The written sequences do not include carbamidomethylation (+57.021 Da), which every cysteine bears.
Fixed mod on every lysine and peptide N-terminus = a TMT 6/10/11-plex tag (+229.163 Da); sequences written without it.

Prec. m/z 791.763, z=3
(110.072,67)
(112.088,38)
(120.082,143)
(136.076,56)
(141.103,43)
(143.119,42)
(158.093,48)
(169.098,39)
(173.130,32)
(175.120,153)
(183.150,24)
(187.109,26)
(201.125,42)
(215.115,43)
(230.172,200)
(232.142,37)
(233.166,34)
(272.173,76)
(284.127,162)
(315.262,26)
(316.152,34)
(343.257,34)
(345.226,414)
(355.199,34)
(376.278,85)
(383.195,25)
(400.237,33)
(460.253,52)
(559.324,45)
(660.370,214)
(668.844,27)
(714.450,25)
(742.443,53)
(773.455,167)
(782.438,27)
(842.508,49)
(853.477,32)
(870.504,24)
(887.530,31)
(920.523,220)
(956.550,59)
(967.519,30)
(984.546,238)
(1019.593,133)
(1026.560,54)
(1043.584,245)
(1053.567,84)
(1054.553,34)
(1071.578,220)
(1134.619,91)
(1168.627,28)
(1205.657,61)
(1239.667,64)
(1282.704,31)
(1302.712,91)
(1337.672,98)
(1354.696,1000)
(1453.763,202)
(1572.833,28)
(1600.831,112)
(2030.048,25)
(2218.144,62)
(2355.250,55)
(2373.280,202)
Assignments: 175.120 y1, 232.142 y2, 345.226 y3, 460.253 y4, 559.324 y5, 660.370 y6, 773.455 y7, 920.523 y8, 1019.593 y9, 1134.619 y10, 1205.657 y11, 1302.712 y12, 343.257 b1, 742.443 b4, 400.237 b5 2+, 870.504 b6, 984.546 b7, 1071.578 b8, 1168.627 b9, 1239.667 b10, 1354.696 b11, 1453.763 b12, 1600.831 b13, 158.093 y1-NH3, 215.115 y2-NH3, 782.438 b5-NH3, 853.477 b6-NH3, 967.519 b7-NH3, 1053.567 b8-H2O, 1054.553 b8-NH3, 1337.672 b11-NH3, 668.844 b11-H2O 2+, 315.262 a1, 714.450 a4, 842.508 a6, 956.550 a7, 1043.584 a8, 1572.833 a13, 2373.280 precursor, 141.103 int. PA-CO, 169.098 int. PA, 173.130 int. TV-CO, 201.125 int. TV, 284.127 int. PAD, 316.152 int. TVD, 383.195 int. PADV, 112.088 imm R-NH3, 120.082 imm F, 230.172 cleaved tag
Leading candidate: IRNEGANSPADVFITVDIGR (99%)
Mods: only the fixed ones
Theoretical neutral mass: 2372.2651 Da
Explained intensity: 89%
Cleavages seen: 17 of 19
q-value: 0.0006
Protein match: ABC-type transporter, periplasmic component: FeTfamily (H16_A0759, Q0KDL4)
Location: 71-90
Observed mass: 2372.267 Da
Order taken from the database: R2-E4

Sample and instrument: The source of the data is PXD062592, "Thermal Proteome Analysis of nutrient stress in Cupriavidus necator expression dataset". The sample is from Cupriavidus necator H16. The protease here was trypsin. The experiment used Q Exactive as its mass spectrometer. Note that fragments of known charge are reported as if singly charged.